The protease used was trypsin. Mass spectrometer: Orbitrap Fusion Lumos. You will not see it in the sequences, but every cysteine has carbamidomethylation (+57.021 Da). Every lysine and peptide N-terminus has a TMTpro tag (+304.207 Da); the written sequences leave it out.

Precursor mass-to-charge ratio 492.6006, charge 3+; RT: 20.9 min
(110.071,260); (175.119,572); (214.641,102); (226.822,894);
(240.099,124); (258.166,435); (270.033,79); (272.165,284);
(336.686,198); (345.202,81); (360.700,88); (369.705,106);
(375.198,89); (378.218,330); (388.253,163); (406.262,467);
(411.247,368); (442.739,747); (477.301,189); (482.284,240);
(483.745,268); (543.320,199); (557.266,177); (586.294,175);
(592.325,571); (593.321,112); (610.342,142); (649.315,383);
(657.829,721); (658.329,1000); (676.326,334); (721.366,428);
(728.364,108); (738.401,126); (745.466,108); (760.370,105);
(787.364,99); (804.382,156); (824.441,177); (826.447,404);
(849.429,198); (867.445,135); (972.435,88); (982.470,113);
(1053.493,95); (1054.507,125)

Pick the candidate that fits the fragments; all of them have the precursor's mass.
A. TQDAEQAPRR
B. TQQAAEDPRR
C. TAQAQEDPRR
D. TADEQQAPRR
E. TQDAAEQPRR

D
Totals of matched b and y ions: 4 for A, 3 for B, 4 for C, 9 for D and 3 for E.

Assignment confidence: almost certain
Assigned peaks: 442.739 y7²⁺ | 175.119 y1 | 592.325 b3 | 406.262 b1 | 721.366 b4 | 411.247 y3-NH3 | 378.218 y6²⁺ | 482.284 y4-NH3 | 849.429 b5 | 477.301 b2 | 610.342 y5-NH3 | 867.445 y7-NH3 | 738.401 y6-NH3 | 982.470 y8-NH3 | 369.705 y6-NH3²⁺ | 214.641 y3²⁺